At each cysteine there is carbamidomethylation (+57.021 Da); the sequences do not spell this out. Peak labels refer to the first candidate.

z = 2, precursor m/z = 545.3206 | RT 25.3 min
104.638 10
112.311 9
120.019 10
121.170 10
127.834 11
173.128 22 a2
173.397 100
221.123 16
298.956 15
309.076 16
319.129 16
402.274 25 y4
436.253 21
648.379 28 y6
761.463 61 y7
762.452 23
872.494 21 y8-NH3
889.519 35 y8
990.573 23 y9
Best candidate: VTQLM(ox)VGVVK [99%]
Elemental formula: C48H88N12O14S | Error: +0.3 ppm | Matched intensity: 46% | Cleavages seen: 5 of 9 | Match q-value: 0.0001 | Protein match: Penicillin-binding protein A (pbpA, A0A0D8FUB7) | Taxon: Ferrimicrobium acidiphilum | Precursor neutral mass: 1088.627 Da

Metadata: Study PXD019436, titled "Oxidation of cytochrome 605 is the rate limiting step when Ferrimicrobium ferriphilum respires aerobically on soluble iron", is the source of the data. The sample was obtained from Ferrimicrobium acidiphilum DSM 19497. Sample conditions: run type: fraction series; strain: DSM 19497; material: cells; fraction: basic reverse phase fraction 12. Proteins were proteolysed with trypsin. Instrument: Orbitrap Fusion; fragmentation: HCD.